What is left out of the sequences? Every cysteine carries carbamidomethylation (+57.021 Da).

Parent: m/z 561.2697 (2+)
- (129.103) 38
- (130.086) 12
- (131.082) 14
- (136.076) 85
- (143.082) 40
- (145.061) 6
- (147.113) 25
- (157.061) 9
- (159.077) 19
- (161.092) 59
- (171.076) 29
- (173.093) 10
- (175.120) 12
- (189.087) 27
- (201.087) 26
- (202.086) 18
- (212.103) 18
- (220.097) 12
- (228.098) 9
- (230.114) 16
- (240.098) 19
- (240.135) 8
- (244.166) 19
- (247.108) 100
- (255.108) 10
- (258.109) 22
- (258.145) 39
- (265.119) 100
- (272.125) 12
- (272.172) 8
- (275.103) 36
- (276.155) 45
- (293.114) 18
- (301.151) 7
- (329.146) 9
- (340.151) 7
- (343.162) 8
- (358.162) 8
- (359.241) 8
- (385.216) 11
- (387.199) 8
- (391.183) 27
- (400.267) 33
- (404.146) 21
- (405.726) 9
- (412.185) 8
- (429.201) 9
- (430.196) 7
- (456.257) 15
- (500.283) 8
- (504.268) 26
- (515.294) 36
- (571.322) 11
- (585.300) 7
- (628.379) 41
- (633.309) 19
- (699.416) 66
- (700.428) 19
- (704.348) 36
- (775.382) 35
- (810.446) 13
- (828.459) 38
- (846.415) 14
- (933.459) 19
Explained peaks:
* 147.11 = y(1)
* 276.16 = y(2)
* 391.18 = y(3)
* 504.27 = y(4)
* 633.31 = y(5)
* 704.35 = y(6)
* 775.38 = y(7)
* 846.42 = y(8)
* 933.46 = y(9)
* 189.09 = b(2)
* 129.10 = y(1)-H2O
* 130.09 = y(1)-NH3
* 258.15 = y(2)-H2O
* 171.08 = b(2)-H2O
* 258.11 = b(3)-H2O
* 329.15 = b(4)-H2O
* 161.09 = a(2)
* 212.10 = SAA-H2O internal
* 230.11 = SAA internal
* 272.13 = AAE internal
* 301.15 = SAAA internal
* 340.15 = ELD-H2O internal
* 343.16 = AAAE internal
* 358.16 = ELD internal
* 429.20 = AELD internal
Proposed peptide: TSSAAAELDEK
Reliability: almost certain
Competing matches: none found
Precursor mass error: +0.0 ppm | Bond coverage: 9 of 10 | Protein match: Acetyl-coenzyme A carboxylase carboxyl transferase subunit beta (accD, Q73Q54) | Location: 153-163 | Precursor neutral mass: 1120.525 Da | Stretches of unproven order: T1-S2

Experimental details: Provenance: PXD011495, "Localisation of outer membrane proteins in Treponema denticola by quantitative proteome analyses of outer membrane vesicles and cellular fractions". Sample source (organism): Treponema denticola ATCC 35405. Conditions of this sample: strain: ATCC 35405. Proteins were cut into peptides with trypsin. Tandem mass spectra were obtained on Q Exactive by means of HCD fragmentation.